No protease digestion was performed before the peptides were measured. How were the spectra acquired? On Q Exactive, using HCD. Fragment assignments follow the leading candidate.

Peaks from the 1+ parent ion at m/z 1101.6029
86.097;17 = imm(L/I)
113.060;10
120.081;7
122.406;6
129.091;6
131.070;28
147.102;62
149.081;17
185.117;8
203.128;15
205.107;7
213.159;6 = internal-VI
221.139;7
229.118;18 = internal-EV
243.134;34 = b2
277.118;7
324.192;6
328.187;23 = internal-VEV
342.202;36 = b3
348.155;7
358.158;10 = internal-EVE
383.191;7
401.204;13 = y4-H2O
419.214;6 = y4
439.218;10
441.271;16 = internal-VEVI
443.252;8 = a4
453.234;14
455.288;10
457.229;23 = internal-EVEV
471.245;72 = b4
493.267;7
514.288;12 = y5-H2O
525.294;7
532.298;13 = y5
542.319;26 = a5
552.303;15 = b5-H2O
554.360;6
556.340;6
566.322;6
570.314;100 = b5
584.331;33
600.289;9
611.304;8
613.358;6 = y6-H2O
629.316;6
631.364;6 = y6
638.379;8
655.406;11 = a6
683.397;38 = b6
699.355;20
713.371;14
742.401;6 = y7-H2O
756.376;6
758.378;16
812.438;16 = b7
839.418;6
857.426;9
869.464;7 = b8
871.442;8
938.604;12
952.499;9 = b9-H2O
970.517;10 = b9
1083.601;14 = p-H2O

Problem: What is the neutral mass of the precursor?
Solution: 1100.596 Da, which is the difference m/z − 1.00728 multiplied by 1.

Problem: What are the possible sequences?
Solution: LEVEVIEGTL, probability 99%